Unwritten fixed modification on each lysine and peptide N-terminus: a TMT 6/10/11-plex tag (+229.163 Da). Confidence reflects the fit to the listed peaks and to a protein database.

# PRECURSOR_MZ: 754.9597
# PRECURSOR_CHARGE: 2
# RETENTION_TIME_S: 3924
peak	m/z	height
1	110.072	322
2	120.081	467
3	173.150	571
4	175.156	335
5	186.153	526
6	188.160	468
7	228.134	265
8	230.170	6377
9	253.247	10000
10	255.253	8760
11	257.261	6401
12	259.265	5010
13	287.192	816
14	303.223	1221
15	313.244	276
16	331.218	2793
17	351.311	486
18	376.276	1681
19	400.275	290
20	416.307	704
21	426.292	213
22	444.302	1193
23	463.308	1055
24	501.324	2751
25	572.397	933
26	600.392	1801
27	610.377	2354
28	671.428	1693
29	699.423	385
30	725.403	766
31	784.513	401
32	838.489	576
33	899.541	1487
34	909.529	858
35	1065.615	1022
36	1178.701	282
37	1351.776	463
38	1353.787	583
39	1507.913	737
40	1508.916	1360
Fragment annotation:
376.276: y1 +K
463.308: y2 +S
610.377: y3 +F
725.403: y4 +D
838.489: y5 +L
909.529: y6 +A
1065.615: y8 +GV
1178.701: y9 +I
331.218: b1 +T
444.302: b2 +I
501.324: b3 +G
600.392: b4 +V
671.428: b5 +A
784.513: b6 +L
899.541: b7 +D
426.292: b2-H2O
303.223: a1
416.307: a2
572.397: a4
1508.916: parent
228.134: int. GVA
120.081: immonium F
230.170: tag ion
Candidate: TIGVALDFSK [99%]
Error: +2.2 ppm
Measured neutral mass: 1507.905 Da
Order taken from the database: none

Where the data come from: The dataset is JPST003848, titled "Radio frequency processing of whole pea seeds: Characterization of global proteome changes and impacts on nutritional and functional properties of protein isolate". Sample: Lathyrus oleraceus subsp. oleraceus. The sample: material: seed protein isolate. For digestion, trypsin was used. The measurements were made on Q Exactive.